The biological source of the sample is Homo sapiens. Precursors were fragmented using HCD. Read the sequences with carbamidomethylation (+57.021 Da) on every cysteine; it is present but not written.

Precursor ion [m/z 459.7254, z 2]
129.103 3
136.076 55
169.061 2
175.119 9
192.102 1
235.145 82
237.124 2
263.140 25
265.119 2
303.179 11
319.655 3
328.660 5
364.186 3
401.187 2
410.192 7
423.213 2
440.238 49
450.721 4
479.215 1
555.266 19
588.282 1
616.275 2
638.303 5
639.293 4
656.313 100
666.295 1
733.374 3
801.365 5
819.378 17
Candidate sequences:
#1 VYTDHQR (0.99)
Theoretical neutral mass: 917.4355 Da | Share of listed intensity explained: 96%
Ion assignments:
- 136.076: Imm-Y
- 175.119: y(1)
- 235.145: a(2)
- 237.124: internal YT-CO
- 263.140: b(2)
- 265.119: internal YT
- 303.179: y(2)
- 319.655: y(5)-H2O 2+
- 328.660: y(5) 2+
- 364.186: b(3)
- 401.187: y(6)-H2O 2+
- 410.192: y(6) 2+
- 423.213: y(3)-NH3
- 440.238: y(3)
- 450.721: prec-H2O 2+
- 479.215: b(4)
- 555.266: y(4)
- 588.282: a(5)
- 616.275: b(5)
- 638.303: y(5)-H2O
- 656.313: y(5)
- 801.365: y(6)-H2O
- 819.378: y(6)